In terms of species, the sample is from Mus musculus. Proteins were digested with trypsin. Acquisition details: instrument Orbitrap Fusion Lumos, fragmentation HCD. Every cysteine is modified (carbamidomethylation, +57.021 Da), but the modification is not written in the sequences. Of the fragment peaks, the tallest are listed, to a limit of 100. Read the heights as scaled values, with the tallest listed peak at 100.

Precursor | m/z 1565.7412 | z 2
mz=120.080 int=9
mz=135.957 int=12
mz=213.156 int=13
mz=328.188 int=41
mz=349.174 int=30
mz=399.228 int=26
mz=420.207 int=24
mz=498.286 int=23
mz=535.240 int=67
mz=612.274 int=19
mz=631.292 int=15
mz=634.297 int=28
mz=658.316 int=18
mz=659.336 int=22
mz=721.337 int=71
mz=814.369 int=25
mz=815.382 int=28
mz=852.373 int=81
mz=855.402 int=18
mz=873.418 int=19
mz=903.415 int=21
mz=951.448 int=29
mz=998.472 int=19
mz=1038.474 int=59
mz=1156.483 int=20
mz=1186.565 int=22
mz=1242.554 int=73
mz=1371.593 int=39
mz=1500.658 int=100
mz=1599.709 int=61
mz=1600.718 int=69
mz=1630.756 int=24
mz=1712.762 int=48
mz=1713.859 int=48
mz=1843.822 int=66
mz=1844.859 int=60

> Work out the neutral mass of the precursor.
3129.468 Da = 2 × (m/z − 1.00728).

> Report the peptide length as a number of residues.
Peptide length = 30 residues.

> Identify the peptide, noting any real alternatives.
{"VLDVACGTGVDSIMLVEEGFSVMSVDASDK": "99%"}

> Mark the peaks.
imm F 120.08
b2 213.16
b3 328.19
y3 349.17
y4 420.21
b5 498.29
y5 535.24
y6 634.30
b6 658.32
y7 721.34
y8 852.37
b9-H2O 855.40
b9 873.42
y9 951.45
y10 1038.47
y12 1242.55
y13 1371.59
y14 1500.66
y15 1599.71
y15 M+1 1600.72
y17 1843.82

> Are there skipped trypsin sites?
No missed sites.

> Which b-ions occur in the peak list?
b2, b3, b5, b6 and b9.

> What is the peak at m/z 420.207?
For m/z 420.207, the assignment is y4: the last 4 residues (ASDK), charge 1+.